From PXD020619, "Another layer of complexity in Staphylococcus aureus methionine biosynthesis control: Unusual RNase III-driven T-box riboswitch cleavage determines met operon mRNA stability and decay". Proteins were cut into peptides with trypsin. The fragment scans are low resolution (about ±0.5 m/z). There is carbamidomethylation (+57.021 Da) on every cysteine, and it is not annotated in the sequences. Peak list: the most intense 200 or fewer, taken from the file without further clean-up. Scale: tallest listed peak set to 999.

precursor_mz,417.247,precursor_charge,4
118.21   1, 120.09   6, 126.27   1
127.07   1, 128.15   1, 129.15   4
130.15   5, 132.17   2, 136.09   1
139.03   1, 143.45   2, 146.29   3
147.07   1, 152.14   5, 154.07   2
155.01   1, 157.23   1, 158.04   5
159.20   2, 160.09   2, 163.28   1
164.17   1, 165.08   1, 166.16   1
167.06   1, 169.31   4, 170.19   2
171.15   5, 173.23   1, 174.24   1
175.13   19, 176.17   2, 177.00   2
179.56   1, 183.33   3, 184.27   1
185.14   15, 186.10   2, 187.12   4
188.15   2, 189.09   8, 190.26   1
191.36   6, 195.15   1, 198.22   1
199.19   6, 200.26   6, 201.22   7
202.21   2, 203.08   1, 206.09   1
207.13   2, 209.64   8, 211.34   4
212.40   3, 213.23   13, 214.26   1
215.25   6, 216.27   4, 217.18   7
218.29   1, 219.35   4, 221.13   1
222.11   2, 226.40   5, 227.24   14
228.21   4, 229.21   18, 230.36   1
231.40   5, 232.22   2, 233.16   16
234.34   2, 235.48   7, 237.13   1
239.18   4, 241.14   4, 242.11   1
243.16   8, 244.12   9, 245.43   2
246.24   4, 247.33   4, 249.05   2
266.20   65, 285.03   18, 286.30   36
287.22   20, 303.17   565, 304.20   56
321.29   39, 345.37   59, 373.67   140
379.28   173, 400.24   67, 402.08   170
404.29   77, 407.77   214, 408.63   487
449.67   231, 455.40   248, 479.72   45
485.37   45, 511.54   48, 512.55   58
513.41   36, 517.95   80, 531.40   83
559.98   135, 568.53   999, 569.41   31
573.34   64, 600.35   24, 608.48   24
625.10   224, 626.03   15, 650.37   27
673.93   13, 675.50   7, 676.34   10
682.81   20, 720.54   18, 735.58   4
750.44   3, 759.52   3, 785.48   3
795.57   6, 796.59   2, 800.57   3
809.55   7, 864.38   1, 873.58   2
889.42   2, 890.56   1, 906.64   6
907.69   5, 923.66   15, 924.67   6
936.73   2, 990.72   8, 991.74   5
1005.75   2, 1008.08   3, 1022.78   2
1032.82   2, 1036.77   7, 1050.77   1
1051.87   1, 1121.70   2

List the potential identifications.
1. LVKLDKPNLNIDQR: 99%

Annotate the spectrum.
568.53 = b10++, 303.17 = y2, 449.67 = b12-H2O+++ or b12-NH3+++, 625.10 = b11++, 379.28 = b10+++, 373.67 = b10-NH3+++ or b10-H2O+++, 531.40 = y4, 400.24 = y3-H2O, 266.20 = y4++, 511.54 = b9++

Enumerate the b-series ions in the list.
b9, b10 and b11.

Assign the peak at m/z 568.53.
For m/z 568.53, the assignment is b10++: the first 10 residues (LVKLDKPNLN), charge 2+.